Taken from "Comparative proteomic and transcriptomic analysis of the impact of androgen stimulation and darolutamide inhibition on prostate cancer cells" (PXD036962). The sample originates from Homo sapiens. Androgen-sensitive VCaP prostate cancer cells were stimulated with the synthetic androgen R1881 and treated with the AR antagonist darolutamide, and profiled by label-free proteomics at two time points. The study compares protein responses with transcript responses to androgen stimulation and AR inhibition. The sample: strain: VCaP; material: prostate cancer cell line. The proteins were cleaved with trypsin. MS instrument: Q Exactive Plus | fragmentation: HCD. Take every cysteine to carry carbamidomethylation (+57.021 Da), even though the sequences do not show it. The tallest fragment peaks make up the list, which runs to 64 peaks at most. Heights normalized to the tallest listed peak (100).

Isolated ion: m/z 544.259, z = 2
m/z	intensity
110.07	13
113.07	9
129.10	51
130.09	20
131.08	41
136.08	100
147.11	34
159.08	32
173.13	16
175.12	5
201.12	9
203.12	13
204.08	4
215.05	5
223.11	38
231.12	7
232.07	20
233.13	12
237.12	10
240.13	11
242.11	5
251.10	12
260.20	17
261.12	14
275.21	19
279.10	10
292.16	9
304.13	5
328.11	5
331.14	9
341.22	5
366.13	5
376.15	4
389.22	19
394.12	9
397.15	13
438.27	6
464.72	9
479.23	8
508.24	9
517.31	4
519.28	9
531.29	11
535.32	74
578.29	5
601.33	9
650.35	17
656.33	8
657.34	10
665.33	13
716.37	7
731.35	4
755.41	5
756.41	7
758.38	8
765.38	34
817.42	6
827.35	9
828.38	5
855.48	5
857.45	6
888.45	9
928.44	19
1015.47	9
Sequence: SATYSVGM(+15.99)QK
Confidence in the match: 98%
Molecular formula: C45H74N12O17S
Residues whose order the peaks leave open: S1-A2, G7-Q9
Interpreted peaks:
- 129.10: y1-H2O
- 130.09: y1-NH3
- 131.08: a2
- 136.08: immonium Y
- 147.11: y1
- 159.08: b2
- 242.11: b3-H2O
- 479.23: y4
- 578.29: y5
- 601.33: y6-CH4SO
- 665.33: y6
- 828.38: y7
Probably mixed in: ASYDDPYKK (2+, m/z 543.76): y2 275.21, y3 438.27, y4 535.32, y5 650.35, y6 765.38, y7 928.44, y8 1015.47